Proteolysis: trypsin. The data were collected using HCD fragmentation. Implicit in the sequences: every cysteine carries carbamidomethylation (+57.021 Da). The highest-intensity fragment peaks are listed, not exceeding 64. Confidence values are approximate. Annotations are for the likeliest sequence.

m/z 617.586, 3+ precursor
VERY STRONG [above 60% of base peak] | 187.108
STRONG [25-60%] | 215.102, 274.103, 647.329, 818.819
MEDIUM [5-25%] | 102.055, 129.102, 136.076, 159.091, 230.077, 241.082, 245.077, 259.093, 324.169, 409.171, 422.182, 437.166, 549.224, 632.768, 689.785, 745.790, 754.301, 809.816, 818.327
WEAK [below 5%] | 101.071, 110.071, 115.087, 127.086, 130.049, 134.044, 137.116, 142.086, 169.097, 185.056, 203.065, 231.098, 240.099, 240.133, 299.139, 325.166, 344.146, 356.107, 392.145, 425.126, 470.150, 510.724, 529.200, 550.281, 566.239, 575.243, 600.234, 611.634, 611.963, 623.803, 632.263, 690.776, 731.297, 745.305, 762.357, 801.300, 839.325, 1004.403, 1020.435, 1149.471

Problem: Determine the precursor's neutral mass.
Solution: 1849.736 Da. Working: subtract the proton mass 1.00728 from the m/z, then multiply by 3.

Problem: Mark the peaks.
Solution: 102.055 is imm E, 187.108 is a2, 215.102 is b2, 230.077 is int DN, 231.098 is int EE-CO, 241.082 is int EE-H2O, 245.077 is int ED, 259.093 is int EE, 324.169 is y5++, 344.146 is b3, 422.182 is y3, 510.724 is y8++, 550.281 is y4, 566.239 is y9-H2O++, 575.243 is y9++, 632.263 is y10++, 647.329 is y5, 689.785 is y11++, 745.305 is y12-H2O++, 745.790 is y12-NH3++, 754.301 is y12++, 762.357 is y6, 809.816 is y13-H2O++, 818.819 is y13++, 1020.435 is y8, 1149.471 is y9

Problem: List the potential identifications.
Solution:
1. DVEEDNEEEDPKCSR [0.99]

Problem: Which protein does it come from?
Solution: Lethal(3)malignant brain tumor-like protein 3 (L3MBTL3, Q96JM7), residues 157 to 171.

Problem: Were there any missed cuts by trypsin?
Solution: 1 missed: after K12.